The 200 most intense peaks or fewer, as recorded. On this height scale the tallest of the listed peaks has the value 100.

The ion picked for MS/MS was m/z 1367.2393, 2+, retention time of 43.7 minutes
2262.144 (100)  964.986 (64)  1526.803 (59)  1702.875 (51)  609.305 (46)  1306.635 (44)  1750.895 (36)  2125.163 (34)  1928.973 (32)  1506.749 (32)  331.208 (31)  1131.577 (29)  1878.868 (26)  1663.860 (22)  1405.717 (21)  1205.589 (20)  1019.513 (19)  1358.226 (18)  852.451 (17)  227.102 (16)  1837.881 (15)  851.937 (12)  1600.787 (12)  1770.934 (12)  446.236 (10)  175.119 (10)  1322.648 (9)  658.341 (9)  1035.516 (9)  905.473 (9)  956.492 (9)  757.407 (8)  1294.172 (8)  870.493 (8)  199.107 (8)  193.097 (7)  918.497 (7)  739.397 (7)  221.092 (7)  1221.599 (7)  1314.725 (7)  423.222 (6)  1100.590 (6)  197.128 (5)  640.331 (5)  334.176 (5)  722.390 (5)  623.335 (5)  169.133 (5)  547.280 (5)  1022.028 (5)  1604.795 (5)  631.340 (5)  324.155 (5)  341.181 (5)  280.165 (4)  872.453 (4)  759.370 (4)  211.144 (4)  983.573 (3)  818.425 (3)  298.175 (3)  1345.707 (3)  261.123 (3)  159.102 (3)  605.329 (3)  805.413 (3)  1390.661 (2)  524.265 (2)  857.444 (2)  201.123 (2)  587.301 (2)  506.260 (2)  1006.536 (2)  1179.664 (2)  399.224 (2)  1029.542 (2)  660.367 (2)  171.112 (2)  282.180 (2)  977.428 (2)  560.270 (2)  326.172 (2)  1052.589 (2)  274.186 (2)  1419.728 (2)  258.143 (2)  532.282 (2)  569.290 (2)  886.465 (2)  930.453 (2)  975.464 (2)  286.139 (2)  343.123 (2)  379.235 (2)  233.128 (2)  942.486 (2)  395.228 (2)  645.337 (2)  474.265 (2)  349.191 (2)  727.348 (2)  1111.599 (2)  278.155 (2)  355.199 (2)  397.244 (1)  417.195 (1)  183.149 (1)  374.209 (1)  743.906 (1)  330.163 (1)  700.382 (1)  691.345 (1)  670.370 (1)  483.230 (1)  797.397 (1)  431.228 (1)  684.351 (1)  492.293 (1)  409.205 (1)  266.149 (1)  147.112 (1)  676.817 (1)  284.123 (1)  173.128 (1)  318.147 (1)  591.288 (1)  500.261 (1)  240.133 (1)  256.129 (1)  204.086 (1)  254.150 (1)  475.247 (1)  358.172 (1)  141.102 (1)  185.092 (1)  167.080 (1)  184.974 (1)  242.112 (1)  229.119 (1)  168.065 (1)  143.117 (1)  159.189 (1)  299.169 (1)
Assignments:
y1: 147.112
y2: 278.155
y3: 349.191
y5: 609.305
y6: 722.390
y10: 1100.590
y12: 1314.725
y14: 1526.803
y15: 1663.860
y16: 1750.895
b2: 171.112
b3: 258.143
b6: 587.301
b7: 658.341
b8: 757.407
b9: 870.493
b10: 983.573
b14: 1419.728
b17: 1770.934
b20++: 1006.536
b21: 2125.163
b22++: 1111.599
b25++: 1294.172
y2-NH3: 261.123
b3-H2O: 240.133
b4-H2O: 341.181
b6-H2O: 569.290
b7-H2O: 640.331
b8-H2O: 739.397
b11-H2O: 1052.589
a2: 143.117
precursor-H2O++: 1358.226
int. ALP: 282.180
int. DAV: 286.139
int. TID: 330.163
int. LPY: 374.209
int. IDAV: 399.224
int. STID: 417.195
Candidate peptides:
  VASTIDAVLLSHPDTLHIGALPYAMK (0.99)
Modifications: none
Calculated monoisotopic mass: 2732.4571 Da
Error: +2.5 ppm
Matched intensity: 29%
Bonds covered: 18 of 25
Order not fixed by the main ion series: V1-A2, T4-D6, P13-D14, T15-L16, I18-A20

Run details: Species: Arabidopsis thaliana. Digestion: trypsin.